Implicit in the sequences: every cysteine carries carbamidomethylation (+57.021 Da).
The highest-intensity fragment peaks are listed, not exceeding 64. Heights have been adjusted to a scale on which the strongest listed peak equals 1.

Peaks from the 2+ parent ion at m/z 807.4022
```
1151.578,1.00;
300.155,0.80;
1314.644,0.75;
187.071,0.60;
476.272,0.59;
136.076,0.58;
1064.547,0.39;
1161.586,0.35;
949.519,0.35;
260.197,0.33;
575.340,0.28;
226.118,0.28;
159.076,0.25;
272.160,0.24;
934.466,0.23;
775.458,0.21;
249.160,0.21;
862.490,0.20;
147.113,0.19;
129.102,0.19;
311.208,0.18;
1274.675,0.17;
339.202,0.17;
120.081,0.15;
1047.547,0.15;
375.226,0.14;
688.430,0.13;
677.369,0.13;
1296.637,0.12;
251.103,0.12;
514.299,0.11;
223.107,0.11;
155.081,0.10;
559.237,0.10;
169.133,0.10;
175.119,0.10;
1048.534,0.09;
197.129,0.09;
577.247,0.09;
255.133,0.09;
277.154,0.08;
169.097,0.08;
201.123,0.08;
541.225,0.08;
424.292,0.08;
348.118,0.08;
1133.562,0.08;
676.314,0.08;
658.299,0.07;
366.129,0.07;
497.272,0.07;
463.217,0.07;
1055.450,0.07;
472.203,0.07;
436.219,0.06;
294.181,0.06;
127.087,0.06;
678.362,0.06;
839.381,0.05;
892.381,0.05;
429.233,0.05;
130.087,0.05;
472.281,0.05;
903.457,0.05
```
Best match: DAIYSDSSSLVTDLK
Certainty: 99%
Other possibilities: none
Mods: none
Molecular formula: C69H112N16O28
Backbone bonds with an ion: 13 of 14
Protein match: E3 ubiquitin-protein ligase MYCBP2 (MYCBP2, O75592)
Position in protein: 665-679
Measured neutral mass: 1612.790 Da
Fragment annotation: 129.102 = y1-H2O; 130.087 = y1-NH3; 136.076 = imm(Y); 147.113 = y1; 159.076 = a2; 187.071 = b2; 201.123 = SL internal; 223.107 = YS-CO internal; 249.160 = IY-CO internal; 251.103 = YS internal; 260.197 = y2; 272.160 = a3; 277.154 = IY internal; 300.155 = b3; 348.118 = YSD-H2O internal; 366.129 = YSD internal; 375.226 = y3; 429.233 = LVTD internal; 463.217 = b4; 476.272 = y4; 575.340 = y5; 688.430 = y6; 775.458 = y7; 862.490 = y8; 949.519 = y9; 1064.547 = y10; 1133.562 = y11-H2O; 1151.578 = y11; 1296.637 = y12-H2O; 1314.644 = y12

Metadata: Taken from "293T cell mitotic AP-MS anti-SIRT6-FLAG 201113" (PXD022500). The sample material stems from Homo sapiens. Experimental condition: strain: HEK293T; material: cells; treatment: paclitaxel (mitotic arrest); time: mitosis; medium: DMEM with 10% fetal bovine serum; extract: anti-FLAG immunoprecipitation, in-gel digest. Digestion of the proteins employed trypsin. Instrument: Q Exactive HF (fragmentation by HCD).